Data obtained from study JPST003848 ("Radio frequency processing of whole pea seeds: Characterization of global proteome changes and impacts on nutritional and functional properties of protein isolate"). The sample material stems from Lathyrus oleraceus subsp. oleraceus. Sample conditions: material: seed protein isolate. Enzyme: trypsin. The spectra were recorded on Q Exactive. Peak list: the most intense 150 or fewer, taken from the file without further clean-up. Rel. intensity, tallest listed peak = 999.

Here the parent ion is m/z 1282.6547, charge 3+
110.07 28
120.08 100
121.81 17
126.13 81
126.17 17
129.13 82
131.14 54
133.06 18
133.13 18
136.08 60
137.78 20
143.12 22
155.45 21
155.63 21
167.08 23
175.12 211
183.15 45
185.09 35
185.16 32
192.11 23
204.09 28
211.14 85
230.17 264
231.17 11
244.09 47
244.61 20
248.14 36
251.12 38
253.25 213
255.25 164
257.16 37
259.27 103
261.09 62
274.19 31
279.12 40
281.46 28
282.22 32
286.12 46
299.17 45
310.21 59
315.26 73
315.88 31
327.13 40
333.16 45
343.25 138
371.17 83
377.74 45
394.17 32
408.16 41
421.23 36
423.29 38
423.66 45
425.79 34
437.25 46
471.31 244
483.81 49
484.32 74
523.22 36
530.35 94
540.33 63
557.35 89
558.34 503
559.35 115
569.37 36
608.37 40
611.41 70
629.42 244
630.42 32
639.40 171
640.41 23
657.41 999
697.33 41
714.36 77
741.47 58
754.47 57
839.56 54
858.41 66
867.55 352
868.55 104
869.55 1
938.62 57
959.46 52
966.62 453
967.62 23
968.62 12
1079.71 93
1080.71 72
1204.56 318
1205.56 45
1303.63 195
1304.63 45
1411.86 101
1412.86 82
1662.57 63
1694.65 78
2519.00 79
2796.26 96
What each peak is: {"175.12": "y1 +R", "274.19": "y2 +V", "437.25": "y3 +Y", "714.36": "y5 +NY", "858.41": "y7 +GS", "959.46": "y8 +T", "1204.56": "y11 +GST", "1303.63": "y12 +V", "343.25": "b1 +[+229.1629]-I", "471.31": "b2 +Q", "558.34": "b3 +S", "657.41": "b4 +V", "754.47": "b5 +P", "867.55": "b6 +L", "966.62": "b7 +V", "1079.71": "b8 +I", "1411.86": "b11 +GQF", "257.16": "y2-17", "697.33": "y5-17", "540.33": "b3-18", "639.40": "b4-18", "315.26": "a1", "530.35": "a3", "629.42": "a4", "938.62": "a7", "183.15": "int(PL-28)", "211.14": "int(PL)", "244.09": "int(DQ)", "251.12": "int(FM-28)", "261.09": "int(ME)", "279.12": "int(FM)", "286.12": "int(NNG)", "299.17": "int(IGQ)", "310.21": "int(VPL)", "327.13": "int(YY)", "333.16": "int(GQF)", "408.16": "int(FME)", "423.29": "int(PLVI)", "120.08": "imm(F)", "136.08": "imm(Y)", "230.17": "tag ion", "126.13": "reporter", "129.13": "reporter", "131.14": "reporter", "231.17": "tag ion M+1", "559.35": "b3 M+1", "630.42": "a4 M+1", "640.41": "b4-18 M+1", "868.55": "b6 M+1", "869.55": "b6 M+2", "967.62": "b7 M+1", "968.62": "b7 M+2", "1080.71": "b8 M+1", "1205.56": "y11 M+1", "1304.63": "y12 M+1", "1412.86": "b11 M+1"}
Candidate sequences:
1) [+229.1629]-IQSVPLVIGQFMEMVDQNNGIVGSTTGSNYYVR (confidence 99%)
Theoretical neutral mass: 3844.9331 Da
Precursor mass error: +2.4 ppm
Matched intensity: 76%
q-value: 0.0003
Neutral mass: 3844.942 Da
Residues whose order the peaks leave open: G9-F11, M12-I21, G23-T25, G27-S28, N29-Y30